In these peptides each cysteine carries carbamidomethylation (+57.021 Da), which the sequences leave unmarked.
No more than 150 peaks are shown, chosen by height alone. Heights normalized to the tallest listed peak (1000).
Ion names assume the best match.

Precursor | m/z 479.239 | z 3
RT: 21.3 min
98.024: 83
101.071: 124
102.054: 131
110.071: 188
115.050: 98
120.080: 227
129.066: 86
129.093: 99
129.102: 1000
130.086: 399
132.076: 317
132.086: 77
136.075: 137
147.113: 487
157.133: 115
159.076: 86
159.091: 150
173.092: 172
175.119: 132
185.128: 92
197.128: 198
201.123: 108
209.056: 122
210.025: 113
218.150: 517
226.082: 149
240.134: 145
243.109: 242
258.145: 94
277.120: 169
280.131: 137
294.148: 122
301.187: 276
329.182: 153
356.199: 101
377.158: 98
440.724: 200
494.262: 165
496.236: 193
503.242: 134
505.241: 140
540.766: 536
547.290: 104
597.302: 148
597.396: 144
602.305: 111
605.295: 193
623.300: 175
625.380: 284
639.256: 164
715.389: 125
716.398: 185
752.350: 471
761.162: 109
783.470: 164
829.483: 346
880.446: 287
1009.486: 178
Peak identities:
m/z 147.113: y1 +K
m/z 218.150: y2 +A
m/z 494.262: y4 +FE
m/z 623.300: y5 +E
m/z 752.350: y6 +E
m/z 880.446: y7 +K
m/z 440.724: y7²⁺
m/z 1009.486: y8 +E
m/z 505.241: y8²⁺
m/z 540.766: y9²⁺ +A
m/z 597.302: y10²⁺ +L
m/z 243.109: b2 +NQ
m/z 356.199: b3 +L
m/z 129.102: y1-H2O
m/z 130.086: y1-NH3
m/z 201.123: y2-NH3
m/z 329.182: y3-H2O
m/z 605.295: y5-H2O
m/z 496.236: y8-H2O²⁺
m/z 226.082: b2-NH3
m/z 157.133: internal LA-CO
m/z 185.128: internal LA
m/z 240.134: internal EK-H2O
m/z 258.145: internal EK
m/z 277.120: internal EF
m/z 101.071: immonium Q
m/z 102.054: immonium E
m/z 120.080: immonium F
Match: NQLAEKEEFEAK
Certainty: very strong, 99%
Modifications: none; Formula: C62H98N16O23; Theoretical neutral mass: 1434.6991 Da; Bonds covered: 9 of 11; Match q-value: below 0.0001; Taxon: Toxoplasma gondii

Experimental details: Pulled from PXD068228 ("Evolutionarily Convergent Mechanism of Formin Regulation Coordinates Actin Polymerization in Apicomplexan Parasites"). Sample from Toxoplasma gondii ME49. Recorded for this sample: strain: ME49; extract: in-gel tryptic digest. Cleavage enzyme: trypsin. Instrument for these spectra: Orbitrap Eclipse.